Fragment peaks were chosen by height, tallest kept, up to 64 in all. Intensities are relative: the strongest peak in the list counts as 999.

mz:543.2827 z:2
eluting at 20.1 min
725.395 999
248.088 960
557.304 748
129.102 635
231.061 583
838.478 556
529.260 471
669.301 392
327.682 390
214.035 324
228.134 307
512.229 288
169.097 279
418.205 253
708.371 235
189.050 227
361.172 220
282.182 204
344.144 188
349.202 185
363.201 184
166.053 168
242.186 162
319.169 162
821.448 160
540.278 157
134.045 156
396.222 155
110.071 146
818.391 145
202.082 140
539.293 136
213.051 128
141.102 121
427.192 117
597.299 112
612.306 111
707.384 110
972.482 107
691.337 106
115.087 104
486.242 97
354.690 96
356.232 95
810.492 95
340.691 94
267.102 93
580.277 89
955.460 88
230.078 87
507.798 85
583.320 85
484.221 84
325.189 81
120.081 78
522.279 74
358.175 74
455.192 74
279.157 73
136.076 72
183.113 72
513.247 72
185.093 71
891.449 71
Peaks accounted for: {"y1": 134.045, "int(PA-CO)": 141.102, "int(PA)": 169.097, "int(NS)": 202.082, "int(LN)": 228.134, "y2-H2O": 230.078, "y2-NH3": 231.061, "b2": 242.186, "y2": 248.088, "b5²⁺": 279.157, "int(PAL)": 282.182, "b6-NH3²⁺": 319.169, "b6²⁺": 327.682, "y3-NH3": 344.144, "b7-NH3²⁺": 354.690, "b3": 356.232, "y3": 361.172, "b7²⁺": 363.201, "int(NPAL)": 396.222, "y5": 529.260, "b5-H2O": 539.293, "b5-NH3": 540.278, "b5": 557.304, "b7-H2O": 707.384, "b7-NH3": 708.371, "b7": 725.395, "b8-NH3": 821.448, "b8": 838.478, "y9": 972.482}
Ranked matches:
1. IKNSNPALND, probability 99%
PTMs: none | Monoisotopic mass: 1084.5513 Da | Intensity explained: 62% | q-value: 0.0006 | Protein: Chloride intracellular channel protein 1 (CLIC1, O00299) | Species: Homo sapiens

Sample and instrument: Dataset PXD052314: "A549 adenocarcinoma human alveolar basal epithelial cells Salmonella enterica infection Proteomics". The study's record names Escherichia coli and Homo sapiens. Recorded for this sample: strain: A549; material: cells. These peptides were analyzed without prior protease digestion. Spectra were acquired by HCD fragmentation; the instrument was Orbitrap Exploris 480.